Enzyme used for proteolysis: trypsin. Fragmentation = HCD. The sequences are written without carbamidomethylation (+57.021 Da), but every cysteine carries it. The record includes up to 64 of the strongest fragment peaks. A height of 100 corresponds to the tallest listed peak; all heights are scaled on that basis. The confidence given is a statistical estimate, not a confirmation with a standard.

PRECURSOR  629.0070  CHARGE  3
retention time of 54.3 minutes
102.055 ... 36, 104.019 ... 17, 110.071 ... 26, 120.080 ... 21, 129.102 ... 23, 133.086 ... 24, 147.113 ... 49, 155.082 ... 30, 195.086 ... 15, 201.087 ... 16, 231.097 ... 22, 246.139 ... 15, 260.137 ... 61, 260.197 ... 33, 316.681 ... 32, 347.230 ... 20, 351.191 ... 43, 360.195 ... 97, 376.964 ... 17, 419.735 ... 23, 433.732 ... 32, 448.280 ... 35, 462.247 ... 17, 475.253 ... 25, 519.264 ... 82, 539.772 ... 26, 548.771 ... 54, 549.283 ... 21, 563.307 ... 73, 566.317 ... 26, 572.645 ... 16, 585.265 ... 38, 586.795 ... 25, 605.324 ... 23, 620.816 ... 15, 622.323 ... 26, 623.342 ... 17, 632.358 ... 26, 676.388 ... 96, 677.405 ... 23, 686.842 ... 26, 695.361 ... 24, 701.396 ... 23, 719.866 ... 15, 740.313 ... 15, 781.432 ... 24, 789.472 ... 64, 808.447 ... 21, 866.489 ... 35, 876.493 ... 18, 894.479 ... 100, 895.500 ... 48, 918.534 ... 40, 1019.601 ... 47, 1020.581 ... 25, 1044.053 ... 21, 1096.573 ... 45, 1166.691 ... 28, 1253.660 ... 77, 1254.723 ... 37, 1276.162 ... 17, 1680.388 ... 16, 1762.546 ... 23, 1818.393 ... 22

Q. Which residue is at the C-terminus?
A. K, that is, lysine.

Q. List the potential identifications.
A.
1) PGAVGHLSFTEILDTSLK - 0.99

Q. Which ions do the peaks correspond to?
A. 102.055 = imm(E), 110.071 = imm(H), 120.080 = imm(F), 129.102 = y1-18, 147.113 = y1, 155.082 = b2, 195.086 = internal GH, 231.097 = internal TE, 260.137 = b6^2+, 260.197 = y2, 316.681 = b7^2+, 347.230 = y3, 351.191 = b8-18^2+, 360.195 = b8^2+, 433.732 = b9^2+, 448.280 = y4, 475.253 = b10-18^2+, 519.264 = b6, 539.772 = b11-18^2+, 548.771 = b11^2+, 563.307 = y5, 605.324 = b12^2+, 623.342 = parent-17^3+, 632.358 = b7, 676.388 = y6, 789.472 = y7, 894.479 = y17^2+, 1253.660 = y11

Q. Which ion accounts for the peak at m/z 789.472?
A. m/z 789.472: y7, the last 7 residues (ILDTSLK), charge 1+.